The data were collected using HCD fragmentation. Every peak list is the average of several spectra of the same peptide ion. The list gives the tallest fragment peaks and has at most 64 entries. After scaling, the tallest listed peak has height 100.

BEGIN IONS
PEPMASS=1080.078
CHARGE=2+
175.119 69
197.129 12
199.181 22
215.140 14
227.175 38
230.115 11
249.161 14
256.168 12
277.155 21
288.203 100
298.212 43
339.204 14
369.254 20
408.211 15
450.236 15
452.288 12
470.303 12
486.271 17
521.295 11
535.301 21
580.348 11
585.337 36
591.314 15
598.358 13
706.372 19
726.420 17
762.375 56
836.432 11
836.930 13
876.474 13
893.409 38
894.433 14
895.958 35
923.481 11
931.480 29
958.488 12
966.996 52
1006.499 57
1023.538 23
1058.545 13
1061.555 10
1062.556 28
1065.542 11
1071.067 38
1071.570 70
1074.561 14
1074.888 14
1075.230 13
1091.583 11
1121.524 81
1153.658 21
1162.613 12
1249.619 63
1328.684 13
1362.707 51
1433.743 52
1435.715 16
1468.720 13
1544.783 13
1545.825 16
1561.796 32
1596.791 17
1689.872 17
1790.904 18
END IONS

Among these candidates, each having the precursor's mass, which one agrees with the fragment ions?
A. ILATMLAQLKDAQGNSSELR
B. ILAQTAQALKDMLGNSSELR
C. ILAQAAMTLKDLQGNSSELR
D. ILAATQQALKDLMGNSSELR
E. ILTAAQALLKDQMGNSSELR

D (ILAATQQALKDLMGNSSELR). A count of matched b and y ions gives 9 for A, 18 for B, 10 for C, 24 for D and 12 for E.

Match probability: 0.99
Marked peaks: 175.119 -> y1, 199.181 -> a2, 227.175 -> b2, 230.115 -> internal TQ, 256.168 -> internal LAA, 288.203 -> y2, 298.212 -> b3, 369.254 -> b4, 452.288 -> b5-H2O, 470.303 -> b5, 486.271 -> y4-H2O, 580.348 -> b6-H2O, 591.314 -> y5, 598.358 -> b6, 726.420 -> b7, 762.375 -> y7, 836.432 -> y15-H2O^2, 836.930 -> y15-NH3^2, 893.409 -> y8, 895.958 -> y16^2, 931.480 -> y17^2, 958.488 -> y18-NH3^2, 966.996 -> y18^2, 1006.499 -> y9, 1023.538 -> y19^2, 1071.067 -> prec-H2O^2, 1071.570 -> prec-NH3^2, 1121.524 -> y10, 1153.658 -> b11, 1249.619 -> y11, 1362.707 -> y12, 1433.743 -> y13, 1544.783 -> y14-NH3, 1561.796 -> y14, 1689.872 -> y15, 1790.904 -> y16